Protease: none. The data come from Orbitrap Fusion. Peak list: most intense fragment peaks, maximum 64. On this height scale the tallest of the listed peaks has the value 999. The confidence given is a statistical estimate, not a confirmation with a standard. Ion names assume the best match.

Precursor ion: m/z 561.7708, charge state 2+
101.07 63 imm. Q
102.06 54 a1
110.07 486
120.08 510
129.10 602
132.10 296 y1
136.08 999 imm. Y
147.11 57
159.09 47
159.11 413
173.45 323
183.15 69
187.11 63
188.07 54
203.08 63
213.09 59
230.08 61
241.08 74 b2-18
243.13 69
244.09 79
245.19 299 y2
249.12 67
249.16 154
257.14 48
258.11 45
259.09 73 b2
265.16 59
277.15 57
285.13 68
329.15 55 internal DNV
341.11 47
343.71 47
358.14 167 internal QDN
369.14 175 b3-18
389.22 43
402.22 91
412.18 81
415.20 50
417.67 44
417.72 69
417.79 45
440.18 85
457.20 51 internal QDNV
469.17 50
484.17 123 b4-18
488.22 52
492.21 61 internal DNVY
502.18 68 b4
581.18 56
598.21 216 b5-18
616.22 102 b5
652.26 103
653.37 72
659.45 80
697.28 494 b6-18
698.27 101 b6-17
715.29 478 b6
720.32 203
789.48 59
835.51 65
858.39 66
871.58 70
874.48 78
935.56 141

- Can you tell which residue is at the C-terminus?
  Leucine or isoleucine (L/I)

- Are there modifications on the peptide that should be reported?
  No reportable modification.

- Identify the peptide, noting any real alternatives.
  EEQDNVYLL
Probability: 99%

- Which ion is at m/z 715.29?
  m/z 715.29 is b6: the first 6 residues (EEQDNV), charge 1+.

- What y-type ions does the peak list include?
  y1 and y2.

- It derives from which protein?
  Sterile alpha motif domain-containing protein 9 (SAMD9, Q5K651), residues 802 to 810.